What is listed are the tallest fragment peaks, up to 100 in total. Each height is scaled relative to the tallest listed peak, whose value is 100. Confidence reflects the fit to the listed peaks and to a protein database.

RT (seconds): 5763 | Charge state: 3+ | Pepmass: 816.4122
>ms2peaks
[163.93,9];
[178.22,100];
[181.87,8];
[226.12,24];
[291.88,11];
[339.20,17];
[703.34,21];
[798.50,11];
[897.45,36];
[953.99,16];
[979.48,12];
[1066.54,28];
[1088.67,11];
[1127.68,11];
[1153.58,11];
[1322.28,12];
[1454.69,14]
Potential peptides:
1. DSLPQLPK(+114.04)AFEQYLNLEDGR (confidence 90%)
Mods: a diglycine remnant of ubiquitin on K8; Molecular formula: C108H167N29O36; Theoretical neutral mass: 2446.2129 Da; Mass error: +0.8 ppm; Share of listed intensity explained: 41%; Cleavages seen: 6 of 19; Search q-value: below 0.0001; Source protein: TBC1 domain family member 7 (TBC1D7, Q9P0N9); Position in protein: 168-187; Order not shown by the fragments: D1-L3, P4-Q5, P7-K8, A9-Q12, Y13-L14, N15-R20
Assignments: int. LPQ at 339.20, y6 at 703.34, y14²⁺ at 897.45, y15²⁺ at 953.99, y8 at 979.48, y17²⁺ at 1066.54, y12 at 1454.69

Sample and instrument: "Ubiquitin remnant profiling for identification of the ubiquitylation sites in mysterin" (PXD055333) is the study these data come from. Biological source: Homo sapiens. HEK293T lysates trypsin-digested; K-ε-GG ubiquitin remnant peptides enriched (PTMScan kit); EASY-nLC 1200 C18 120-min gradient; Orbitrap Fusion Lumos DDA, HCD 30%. The protease here was trypsin. Mass spectrometer: Orbitrap Fusion Lumos. Fragmentation method: HCD.